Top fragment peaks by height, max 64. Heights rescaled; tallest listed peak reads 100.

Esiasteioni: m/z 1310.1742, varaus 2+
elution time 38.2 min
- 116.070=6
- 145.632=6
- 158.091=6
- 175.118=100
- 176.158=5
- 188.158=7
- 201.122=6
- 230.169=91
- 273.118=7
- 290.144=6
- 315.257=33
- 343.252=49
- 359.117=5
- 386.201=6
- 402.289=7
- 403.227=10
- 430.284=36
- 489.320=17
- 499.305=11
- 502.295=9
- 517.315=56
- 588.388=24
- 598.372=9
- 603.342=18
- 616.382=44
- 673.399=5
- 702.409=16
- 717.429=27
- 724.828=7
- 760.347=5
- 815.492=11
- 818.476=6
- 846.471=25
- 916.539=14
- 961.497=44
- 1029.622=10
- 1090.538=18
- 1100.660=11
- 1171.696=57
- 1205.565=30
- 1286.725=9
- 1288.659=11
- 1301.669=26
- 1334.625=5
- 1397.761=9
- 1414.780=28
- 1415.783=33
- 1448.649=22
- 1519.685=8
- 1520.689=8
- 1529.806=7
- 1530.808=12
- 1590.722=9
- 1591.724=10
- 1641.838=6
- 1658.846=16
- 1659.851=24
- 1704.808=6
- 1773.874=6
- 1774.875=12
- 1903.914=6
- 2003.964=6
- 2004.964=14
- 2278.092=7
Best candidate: [TMT6plex]-LSSVTEDEDQDAALTIVTVLDR
Confidence: very strong, 99%
Theoretical neutral mass: 2618.3490 Da
Matched intensity: 92%
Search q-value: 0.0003
Measured neutral mass: 2618.334 Da
Annotation:
- 158.09: y1-NH3
- 175.12: y1
- 201.12: internal VT
- 230.17: tag ion
- 273.12: y2-NH3
- 290.14: y2
- 315.26: a1
- 343.25: b1
- 359.12: internal DQD
- 386.20: y3-NH3
- 402.29: a2
- 403.23: y3
- 430.28: b2
- 489.32: a3
- 499.31: b3-H2O
- 502.30: y4
- 517.32: b3
- 588.39: a4
- 598.37: b4-H2O
- 603.34: y5
- 616.38: b4
- 702.41: y6
- 717.43: b5
- 815.49: y7
- 818.48: a6
- 846.47: b6
- 916.54: y8
- 961.50: b7
- 1029.62: y9
- 1090.54: b8
- 1100.66: y10
- 1171.70: y11
- 1205.57: b9
- 1286.73: y12
- 1301.67: parent-NH3^2
- 1397.76: y13-NH3
- 1414.78: y13
- 1415.78: y13 13C
- 1448.65: b11
- 1519.69: b12
- 1520.69: b12 13C
- 1529.81: y14
- 1530.81: y14 13C
- 1590.72: b13
- 1591.72: b13 13C
- 1658.85: y15
- 1659.85: y15 13C
- 1773.87: y16
- 1774.88: y16 13C
- 2003.96: y18

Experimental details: They suggest casein labelled with tandem mass tags (TMT) and measured in four runs, possibly as a method or standard test. The peptides result from digestion with trypsin. Fragmentation = HCD.